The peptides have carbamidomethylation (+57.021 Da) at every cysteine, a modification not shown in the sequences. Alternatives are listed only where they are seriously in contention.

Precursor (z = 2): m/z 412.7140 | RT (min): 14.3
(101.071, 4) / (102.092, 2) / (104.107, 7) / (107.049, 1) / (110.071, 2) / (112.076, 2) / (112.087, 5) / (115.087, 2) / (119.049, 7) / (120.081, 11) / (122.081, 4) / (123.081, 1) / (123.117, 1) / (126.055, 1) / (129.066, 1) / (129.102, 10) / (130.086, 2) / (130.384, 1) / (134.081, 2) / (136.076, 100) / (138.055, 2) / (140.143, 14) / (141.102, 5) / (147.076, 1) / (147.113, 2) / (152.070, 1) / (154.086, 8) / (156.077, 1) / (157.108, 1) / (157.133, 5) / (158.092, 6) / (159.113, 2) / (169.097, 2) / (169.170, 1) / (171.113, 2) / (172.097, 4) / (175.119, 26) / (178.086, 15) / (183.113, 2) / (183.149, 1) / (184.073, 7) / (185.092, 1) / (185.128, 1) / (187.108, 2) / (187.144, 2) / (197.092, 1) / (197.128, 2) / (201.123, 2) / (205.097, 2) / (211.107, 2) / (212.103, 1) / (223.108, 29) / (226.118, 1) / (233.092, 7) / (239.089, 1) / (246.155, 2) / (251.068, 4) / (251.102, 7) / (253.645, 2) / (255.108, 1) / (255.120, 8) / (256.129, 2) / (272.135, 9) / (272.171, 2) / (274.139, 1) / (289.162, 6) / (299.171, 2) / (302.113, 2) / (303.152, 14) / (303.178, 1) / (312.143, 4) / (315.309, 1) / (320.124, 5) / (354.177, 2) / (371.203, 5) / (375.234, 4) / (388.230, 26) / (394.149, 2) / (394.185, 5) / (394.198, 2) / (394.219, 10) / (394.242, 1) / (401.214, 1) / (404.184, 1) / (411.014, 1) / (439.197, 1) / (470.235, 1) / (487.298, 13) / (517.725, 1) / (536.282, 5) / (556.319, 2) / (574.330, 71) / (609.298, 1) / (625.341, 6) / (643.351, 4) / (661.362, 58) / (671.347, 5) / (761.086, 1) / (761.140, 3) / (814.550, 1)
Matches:
  YSSVVNR [0.90]
Modified residues: none | Calculated mass: 823.4188 Da | Error: -6.5 ppm | Cleavages seen: 6 of 6 | Precursor neutral mass: 823.413 Da | Peptide ends: one end was not made by the enzyme | Stretches of unproven order: none
Peaks accounted for: R-NH3 immonium (112.09) | Y immonium (136.08) | y_1-H2O (157.11) | y_1-NH3 (158.09) | int SV-CO (159.11) | int SV-H2O (169.10) | y_1 (175.12) | int SV (187.11) | a_2 (223.11) | b_2-H2O (233.09) | b_2 (251.10) | int SSV-H2O (256.13) | y_2-NH3 (272.14) | int SSV (274.14) | y_2 (289.16) | b_3-H2O (320.12) | y_3-NH3 (371.20) | y_3 (388.23) | y_4 (487.30) | y_5-H2O (556.32) | y_5 (574.33) | y_6-H2O (643.35) | y_6 (661.36)

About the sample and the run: Sample details: material: paint reconstruction (mock-up). Enzyme used for proteolysis: trypsin. Acquired with HCD fragmentation.